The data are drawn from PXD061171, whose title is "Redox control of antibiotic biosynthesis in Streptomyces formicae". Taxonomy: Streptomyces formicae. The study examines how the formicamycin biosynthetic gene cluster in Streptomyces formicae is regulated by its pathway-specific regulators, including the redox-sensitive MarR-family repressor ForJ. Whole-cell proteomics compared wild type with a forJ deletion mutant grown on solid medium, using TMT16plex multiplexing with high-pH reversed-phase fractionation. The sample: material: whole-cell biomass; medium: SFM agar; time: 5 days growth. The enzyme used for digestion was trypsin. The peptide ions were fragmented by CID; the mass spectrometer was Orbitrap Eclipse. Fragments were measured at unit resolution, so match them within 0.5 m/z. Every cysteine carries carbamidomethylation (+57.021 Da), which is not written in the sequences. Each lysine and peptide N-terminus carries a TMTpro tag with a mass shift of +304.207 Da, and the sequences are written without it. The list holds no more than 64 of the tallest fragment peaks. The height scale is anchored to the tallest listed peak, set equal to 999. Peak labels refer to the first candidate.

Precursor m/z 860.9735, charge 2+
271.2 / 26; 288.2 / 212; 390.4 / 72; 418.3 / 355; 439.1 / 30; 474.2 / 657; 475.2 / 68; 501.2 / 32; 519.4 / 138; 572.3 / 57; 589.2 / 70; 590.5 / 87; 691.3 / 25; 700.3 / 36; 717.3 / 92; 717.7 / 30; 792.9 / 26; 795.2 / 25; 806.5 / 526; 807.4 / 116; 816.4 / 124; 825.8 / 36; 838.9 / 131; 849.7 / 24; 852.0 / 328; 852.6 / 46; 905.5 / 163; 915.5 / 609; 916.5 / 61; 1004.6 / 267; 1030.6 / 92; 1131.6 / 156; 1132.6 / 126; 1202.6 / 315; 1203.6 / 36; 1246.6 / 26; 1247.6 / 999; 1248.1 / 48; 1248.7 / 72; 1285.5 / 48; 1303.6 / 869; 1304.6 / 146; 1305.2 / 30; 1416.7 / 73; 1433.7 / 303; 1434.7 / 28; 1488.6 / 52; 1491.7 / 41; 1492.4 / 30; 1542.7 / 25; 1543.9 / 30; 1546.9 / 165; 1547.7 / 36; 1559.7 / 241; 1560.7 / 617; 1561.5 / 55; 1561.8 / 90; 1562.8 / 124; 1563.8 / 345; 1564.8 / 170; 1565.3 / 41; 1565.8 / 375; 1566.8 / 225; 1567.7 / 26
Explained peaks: 288.2 y2 +IR | 474.2 y4 +GE | 589.2 y5 +D | 717.3 y6 +Q | 816.4 y7 +V | 915.5 y8 +V | 1030.6 y9 +D | 1131.6 y10 +T | 1202.6 y11 +A | 1303.6 y12 +T | 418.3 b1 +L | 519.4 b2 +T | 590.5 b3 +A | 691.3 b4 +T | 806.5 b5 +D | 905.5 b6 +V | 1004.6 b7 +V | 1247.6 b9 +QD | 1433.7 b11 +GE | 1546.9 b12 +I | 271.2 y2-17 | 700.3 y6-17 | 501.2 b2-18 | 1416.7 b11-17 | 390.4 a1 | 852.0 precursor-18^2 | 475.2 y4 iso1 | 807.4 b5 iso1 | 916.5 y8 iso1 | 1203.6 y11 iso1 | 1434.7 b11 iso1 | 1547.7 b12 iso1
Ranking:
  LTATDVVQDGEIR - very high
Modified residues: only the fixed ones
Share of listed intensity explained: 68%
Order not fixed by the main ion series: G10-E11